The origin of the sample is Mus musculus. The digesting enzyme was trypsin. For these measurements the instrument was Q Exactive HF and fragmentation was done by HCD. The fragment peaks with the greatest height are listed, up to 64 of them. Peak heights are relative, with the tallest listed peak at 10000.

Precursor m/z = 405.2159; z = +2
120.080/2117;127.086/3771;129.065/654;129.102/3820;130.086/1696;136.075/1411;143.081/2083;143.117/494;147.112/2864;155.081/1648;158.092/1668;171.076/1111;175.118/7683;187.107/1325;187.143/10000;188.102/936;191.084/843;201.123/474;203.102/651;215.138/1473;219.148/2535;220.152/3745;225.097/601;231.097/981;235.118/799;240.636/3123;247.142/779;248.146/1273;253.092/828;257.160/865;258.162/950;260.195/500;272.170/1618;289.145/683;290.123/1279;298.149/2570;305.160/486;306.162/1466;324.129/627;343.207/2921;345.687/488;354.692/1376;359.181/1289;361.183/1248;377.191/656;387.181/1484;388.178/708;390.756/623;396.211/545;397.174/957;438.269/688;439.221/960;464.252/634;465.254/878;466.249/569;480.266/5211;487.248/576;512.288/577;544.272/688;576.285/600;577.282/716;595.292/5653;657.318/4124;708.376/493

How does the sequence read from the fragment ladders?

The precursor m/z of 405.2159 at charge 2+ translates to a neutral mass of 808.417 Da.

y series from the C-terminal end, starting value H2O + H+ (19.018):
y1 175.118: +156.100 = R
y2 272.170: +97.052 = P
y3 343.207: +71.037 = A
y4 480.266: +137.059 = H
y5 595.292: +115.026 = D
y6 708.376: +113.084 = L/I
Taking the last y ion from MH+ leaves 101.05 = T

This spectrum was matched to TLDHAPR, which has a computed mass of 808.419 Da. Note that the steps do not separate L from I.

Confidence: 99%
Assignments:
158.09,y1-NH3
175.12,y1
187.14,a2
215.14,b2
225.10,internal-DH-CO
240.64,y4(2+)
253.09,internal-DH
272.17,y2
289.15,y5-H2O(2+)
298.15,y5(2+)
324.13,internal-DHA
343.21,y3
345.69,y6-H2O(2+)
354.69,y6(2+)
396.21,precursor-H2O(2+)
480.27,y4
577.28,y5-H2O
595.29,y5
708.38,y6